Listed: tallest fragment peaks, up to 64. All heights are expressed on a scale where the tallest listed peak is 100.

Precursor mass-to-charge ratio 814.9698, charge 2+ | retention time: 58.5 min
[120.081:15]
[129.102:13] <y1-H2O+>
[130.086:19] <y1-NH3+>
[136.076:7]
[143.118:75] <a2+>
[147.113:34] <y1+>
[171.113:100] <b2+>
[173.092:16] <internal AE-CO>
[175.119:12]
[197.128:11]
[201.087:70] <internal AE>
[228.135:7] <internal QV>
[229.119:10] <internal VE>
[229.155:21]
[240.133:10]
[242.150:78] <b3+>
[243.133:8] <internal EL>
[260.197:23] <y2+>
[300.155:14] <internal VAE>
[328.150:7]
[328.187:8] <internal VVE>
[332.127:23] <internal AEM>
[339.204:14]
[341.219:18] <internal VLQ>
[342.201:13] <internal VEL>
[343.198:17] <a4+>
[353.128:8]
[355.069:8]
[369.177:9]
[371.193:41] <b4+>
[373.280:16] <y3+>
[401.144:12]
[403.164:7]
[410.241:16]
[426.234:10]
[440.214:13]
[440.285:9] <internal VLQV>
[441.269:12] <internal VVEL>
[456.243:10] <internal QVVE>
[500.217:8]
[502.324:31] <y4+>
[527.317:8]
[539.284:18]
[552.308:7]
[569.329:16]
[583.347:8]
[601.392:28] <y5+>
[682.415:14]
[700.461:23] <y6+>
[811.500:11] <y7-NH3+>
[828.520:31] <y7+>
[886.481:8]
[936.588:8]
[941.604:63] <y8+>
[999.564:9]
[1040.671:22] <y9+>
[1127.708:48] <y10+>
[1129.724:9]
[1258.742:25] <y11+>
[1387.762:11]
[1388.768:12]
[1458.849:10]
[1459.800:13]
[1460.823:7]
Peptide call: AVAEMSVLQVVELIK
Posterior probability: 99%
Modifications: none
Molecular formula: C73H129N17O22S
Precursor error: +1.9 ppm
Matched intensity: 72%
Precursor neutral mass: 1627.925 Da

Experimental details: Proteins were digested with trypsin. Mass spectrometer used: Q Exactive.